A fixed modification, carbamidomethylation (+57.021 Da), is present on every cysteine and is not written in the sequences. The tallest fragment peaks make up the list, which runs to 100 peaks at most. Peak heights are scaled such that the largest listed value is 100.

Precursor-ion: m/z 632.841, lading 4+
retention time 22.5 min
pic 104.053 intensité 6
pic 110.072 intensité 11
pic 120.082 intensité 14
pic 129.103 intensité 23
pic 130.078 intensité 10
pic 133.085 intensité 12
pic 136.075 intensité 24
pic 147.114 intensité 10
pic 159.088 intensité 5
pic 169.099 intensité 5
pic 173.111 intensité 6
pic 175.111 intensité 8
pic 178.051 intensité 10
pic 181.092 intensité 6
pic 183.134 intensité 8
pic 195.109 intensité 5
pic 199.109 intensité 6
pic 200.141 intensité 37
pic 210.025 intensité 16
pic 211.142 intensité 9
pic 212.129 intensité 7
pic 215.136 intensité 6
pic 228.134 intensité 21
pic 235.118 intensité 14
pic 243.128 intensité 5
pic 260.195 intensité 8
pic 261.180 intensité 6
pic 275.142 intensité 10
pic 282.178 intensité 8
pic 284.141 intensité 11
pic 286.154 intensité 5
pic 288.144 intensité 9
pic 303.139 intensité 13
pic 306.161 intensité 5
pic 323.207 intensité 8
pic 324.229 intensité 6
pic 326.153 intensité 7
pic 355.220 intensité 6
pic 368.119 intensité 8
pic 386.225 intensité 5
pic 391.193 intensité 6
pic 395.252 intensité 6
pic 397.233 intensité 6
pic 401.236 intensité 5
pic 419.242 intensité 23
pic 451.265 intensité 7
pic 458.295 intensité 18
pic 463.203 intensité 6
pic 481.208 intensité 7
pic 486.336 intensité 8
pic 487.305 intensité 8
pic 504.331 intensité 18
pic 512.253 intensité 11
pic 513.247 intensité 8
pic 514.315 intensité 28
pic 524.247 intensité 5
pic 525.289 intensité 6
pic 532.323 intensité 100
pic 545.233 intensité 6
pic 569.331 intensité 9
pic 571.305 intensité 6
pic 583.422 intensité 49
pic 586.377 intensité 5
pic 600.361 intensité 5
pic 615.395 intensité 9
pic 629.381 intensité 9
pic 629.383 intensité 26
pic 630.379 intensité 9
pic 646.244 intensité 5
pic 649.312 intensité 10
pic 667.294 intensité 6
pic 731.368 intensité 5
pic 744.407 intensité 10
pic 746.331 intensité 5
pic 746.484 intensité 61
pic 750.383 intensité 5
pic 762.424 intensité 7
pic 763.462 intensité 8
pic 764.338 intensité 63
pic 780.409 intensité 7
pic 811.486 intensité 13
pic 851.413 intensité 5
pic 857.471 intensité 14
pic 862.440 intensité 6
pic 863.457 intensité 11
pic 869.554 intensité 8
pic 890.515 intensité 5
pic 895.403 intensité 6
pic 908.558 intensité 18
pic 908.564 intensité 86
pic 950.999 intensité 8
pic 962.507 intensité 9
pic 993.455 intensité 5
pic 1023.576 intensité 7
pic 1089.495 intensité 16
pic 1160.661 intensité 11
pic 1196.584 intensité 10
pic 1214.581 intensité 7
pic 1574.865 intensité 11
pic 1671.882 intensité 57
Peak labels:
147.114,y_1
260.195,y_2
458.295,y_4
908.558,y_8
1023.576,y_9
1160.661,y_10
1671.882,y_14
235.118,b_2
306.161,b_3
419.242,b_4
532.323,b_5
629.381,b_6
857.471,b_8
129.103,y_1-H2O
569.331,y_5-NH3
288.144,b_3-H2O
401.236,b_4-H2O
514.315,b_5-H2O
504.331,a_5
323.207,internal PPK
324.229,internal LIP
326.153,internal PPM
368.119,internal DHD
451.265,internal PPKQ
481.208,internal LDHD
512.253,internal PWLD
649.312,internal PWLDH
764.338,internal PWLDHD
104.053,immonium M
110.072,immonium H
Leading candidate: HPALIPPMPWLDHDPPKQPTLK (moderate, 65%) / HPALIPPMPWIDHDPPKQPTLK (very weak, 35%)
Mass alone cannot separate the I and L versions.

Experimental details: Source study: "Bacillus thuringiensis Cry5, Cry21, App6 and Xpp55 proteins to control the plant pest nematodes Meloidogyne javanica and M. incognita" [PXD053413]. Sample: Bacillus thuringiensis. The peptides come from proteins digested with trypsin. Analysis was carried out on TripleTOF 6600.